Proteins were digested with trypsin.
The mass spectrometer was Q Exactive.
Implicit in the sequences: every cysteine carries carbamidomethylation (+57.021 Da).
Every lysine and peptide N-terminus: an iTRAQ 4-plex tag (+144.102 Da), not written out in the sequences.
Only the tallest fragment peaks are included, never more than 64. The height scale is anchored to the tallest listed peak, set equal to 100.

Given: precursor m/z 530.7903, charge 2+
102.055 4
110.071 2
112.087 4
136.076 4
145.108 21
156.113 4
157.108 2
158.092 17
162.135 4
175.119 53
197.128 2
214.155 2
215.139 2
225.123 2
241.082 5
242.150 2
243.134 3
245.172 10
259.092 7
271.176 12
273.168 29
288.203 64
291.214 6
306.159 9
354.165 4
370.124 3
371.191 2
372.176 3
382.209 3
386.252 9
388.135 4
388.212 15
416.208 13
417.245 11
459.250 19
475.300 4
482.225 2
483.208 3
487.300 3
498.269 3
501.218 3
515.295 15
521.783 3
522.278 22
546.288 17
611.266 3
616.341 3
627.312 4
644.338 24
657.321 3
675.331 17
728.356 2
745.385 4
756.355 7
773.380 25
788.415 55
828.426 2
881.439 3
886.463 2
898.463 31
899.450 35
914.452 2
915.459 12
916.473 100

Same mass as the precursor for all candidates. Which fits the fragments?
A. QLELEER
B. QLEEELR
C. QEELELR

Answer: B (QLEEELR). Ion matches (b and y): 8 for A, 12 for B and 8 for C.

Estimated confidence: firm
Labelled peaks: 175.12 = y1, 288.20 = y2, 417.25 = y3, 546.29 = y4, 675.33 = y5, 788.42 = y6, 273.17 = b1, 386.25 = b2, 515.30 = b3, 644.34 = b4, 773.38 = b5, 886.46 = b6, 157.11 = y1-H2O, 158.09 = y1-NH3, 271.18 = y2-NH3, 657.32 = y5-H2O, 498.27 = b3-NH3, 627.31 = b4-NH3, 756.36 = b5-NH3, 245.17 = a1, 487.30 = a3, 616.34 = a4, 745.39 = a5, 521.78 = p-H2O 2+, 522.28 = p-NH3 2+, 215.14 = internal-LE-CO, 225.12 = internal-LE-H2O, 241.08 = internal-EE-H2O, 243.13 = internal-LE, 259.09 = internal-EE, 354.17 = internal-LEE-H2O, 370.12 = internal-EEE-H2O, 372.18 = internal-LEE, 388.14 = internal-EEE, 501.22 = internal-LEEE, 102.06 = immonium E, 112.09 = immonium R-NH3, 145.11 = cleaved tag